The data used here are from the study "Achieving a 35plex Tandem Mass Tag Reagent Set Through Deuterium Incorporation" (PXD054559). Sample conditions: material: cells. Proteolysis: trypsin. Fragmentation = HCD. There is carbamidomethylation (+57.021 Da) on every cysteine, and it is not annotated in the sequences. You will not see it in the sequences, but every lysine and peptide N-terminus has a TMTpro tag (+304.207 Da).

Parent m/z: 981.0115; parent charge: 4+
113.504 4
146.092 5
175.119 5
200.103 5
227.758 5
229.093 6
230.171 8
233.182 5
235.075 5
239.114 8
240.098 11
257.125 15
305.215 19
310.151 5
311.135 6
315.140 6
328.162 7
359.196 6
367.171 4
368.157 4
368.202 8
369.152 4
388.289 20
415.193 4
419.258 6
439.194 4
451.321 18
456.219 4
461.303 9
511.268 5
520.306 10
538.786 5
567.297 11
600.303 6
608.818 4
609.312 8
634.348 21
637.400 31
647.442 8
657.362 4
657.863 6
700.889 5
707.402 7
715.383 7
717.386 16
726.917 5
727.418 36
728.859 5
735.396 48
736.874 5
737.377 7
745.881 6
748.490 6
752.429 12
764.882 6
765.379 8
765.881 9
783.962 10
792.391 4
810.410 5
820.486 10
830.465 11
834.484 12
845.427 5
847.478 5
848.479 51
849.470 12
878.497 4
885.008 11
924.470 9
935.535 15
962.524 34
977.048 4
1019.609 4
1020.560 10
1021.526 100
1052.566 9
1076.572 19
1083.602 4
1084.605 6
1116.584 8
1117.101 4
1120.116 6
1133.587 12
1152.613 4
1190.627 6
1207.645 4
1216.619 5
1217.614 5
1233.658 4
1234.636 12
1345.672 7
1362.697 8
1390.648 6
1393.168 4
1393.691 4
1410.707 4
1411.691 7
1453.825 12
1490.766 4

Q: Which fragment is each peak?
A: 451.321 [y1 +K], 637.400 [y2 +W], 752.429 [y3 +D], 924.470 [y5 +GD], 1021.526 [y6 +P], 511.268 [y6²⁺], 1453.825 [y7 +K], 727.418 [y7²⁺], 783.962 [y8²⁺ +I], 834.484 [y9²⁺ +T], 885.008 [y10²⁺ +T], 935.535 [y11²⁺ +T], 1052.566 [y13²⁺ +SM[Oxidation]], 419.258 [b1 +N], 520.306 [b2 +T], 634.348 [b3 +N], 735.396 [b4 +T], 848.479 [b5 +I], 962.524 [b6 +N], 1076.572 [b7 +N], 1133.587 [b8 +G], 1234.636 [b9 +T], 1362.697 [b10 +Q], 1490.766 [b11 +Q], 368.202 [y3-NH3²⁺], 717.386 [b4-H2O], 830.465 [b5-H2O], 1216.619 [b9-H2O], 1217.614 [b9-NH3], 1345.672 [b10-NH3], 707.402 [a4], 820.486 [a5], 200.103 [QA internal], 229.093 [NN internal], 235.075 [SM[Oxidation] internal], 257.125 [QQ internal], 328.162 [QQA internal], 415.193 [GTQQ internal], 456.219 [QQQA internal], 647.442 [TIK internal], 748.490 [TTIK internal], 305.215 [intact tag]

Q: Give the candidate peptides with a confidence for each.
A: NTNTINNGTQQQAQSM[Oxidation]TTTIKPGDDWK
Confidence in the match: 0.99

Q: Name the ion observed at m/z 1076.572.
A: Ion: b7. m/z: 1076.572. Corresponds to the first 7 residues (NTNTINN), charge 1+.

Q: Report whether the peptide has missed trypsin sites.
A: It has none.

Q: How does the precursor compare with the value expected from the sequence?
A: The calculated value is m/z 981.0112, and the resulting error is +0.3 ppm.

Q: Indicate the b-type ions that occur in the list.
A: b1, b2, b3, b4, b5, b6, b7, b8, b9, b10 and b11.